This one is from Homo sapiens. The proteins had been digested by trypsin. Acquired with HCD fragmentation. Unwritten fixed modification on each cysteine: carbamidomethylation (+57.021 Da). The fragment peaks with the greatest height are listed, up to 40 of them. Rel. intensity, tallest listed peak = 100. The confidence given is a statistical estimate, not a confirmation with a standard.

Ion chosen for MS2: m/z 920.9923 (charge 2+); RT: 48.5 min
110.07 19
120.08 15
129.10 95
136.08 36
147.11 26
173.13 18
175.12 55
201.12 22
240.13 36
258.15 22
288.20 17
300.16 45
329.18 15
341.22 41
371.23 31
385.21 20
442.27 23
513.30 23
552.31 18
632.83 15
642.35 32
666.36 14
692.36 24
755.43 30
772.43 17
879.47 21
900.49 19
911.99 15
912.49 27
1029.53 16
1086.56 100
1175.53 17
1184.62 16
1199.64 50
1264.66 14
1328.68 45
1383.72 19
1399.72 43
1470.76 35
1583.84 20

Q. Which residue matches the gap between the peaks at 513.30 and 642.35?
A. For a gap of 129.05, the match is glutamate (E), with residue mass 129.04.

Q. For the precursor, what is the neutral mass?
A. The value is 1839.970 Da, the product of (m/z − 1.00728) and 2.

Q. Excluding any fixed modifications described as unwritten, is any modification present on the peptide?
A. No, none.

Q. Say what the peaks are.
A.
1086.56  y9
175.12  y1
1199.64  y10
300.16  internal-ELG
1328.68  y11
1399.72  y12
240.13  b2-18
1470.76  y13
642.35  b6
371.23  b3
755.43  b7
912.49  parent-18^2+i
513.30  b5
442.27  b4
258.15  b2
385.21  internal-EIAA
1583.84  y14
900.49  y7
288.20  y2
772.43  y6
1029.53  y8
911.99  parent-18^2

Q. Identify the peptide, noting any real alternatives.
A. KEIAAELGEQNQELIR
Reliability: firm

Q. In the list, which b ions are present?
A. b2, b3, b4, b5, b6 and b7.

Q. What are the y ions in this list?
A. y1, y2, y6, y7, y8, y9, y10, y11, y12, y13 and y14.

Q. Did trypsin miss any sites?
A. n = 1; after K1.

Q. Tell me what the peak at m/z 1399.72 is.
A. m/z 1399.72 is labelled y12, which refers to the last 12 residues (AELGEQNQELIR), charge 1+.